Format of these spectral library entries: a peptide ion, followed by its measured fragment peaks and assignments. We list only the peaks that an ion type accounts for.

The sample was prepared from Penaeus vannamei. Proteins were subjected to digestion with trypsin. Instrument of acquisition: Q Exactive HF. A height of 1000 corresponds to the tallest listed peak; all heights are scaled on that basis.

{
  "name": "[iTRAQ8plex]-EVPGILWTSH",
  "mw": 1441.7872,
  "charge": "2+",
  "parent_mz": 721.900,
  "mzs": [110.071,156.076,159.091,225.098,243.108,344.155,434.248,505.324,530.232,533.316,687.391,800.474,913.560],
  "intensities": [628,1000,372,204,434,226,688,117,145,619,163,285,265],
  "assignment": ["H immonium","y1","W immonium","y2-H2O","y2","y3","b1","a2","y4","b2","b4","b5","b6"]
}
ID confidence: very strong, 99%

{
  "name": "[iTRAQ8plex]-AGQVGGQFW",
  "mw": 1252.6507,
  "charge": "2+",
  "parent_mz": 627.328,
  "mzs": [101.071,159.091,205.097,352.163,376.242,561.322,660.393,902.489],
  "intensities": [789,606,874,485,496,1000,459,596],
  "assignment": ["Q immonium","W immonium","y1","y2","b1","b3","b4","b7"]
}
ID confidence: very strong, 99%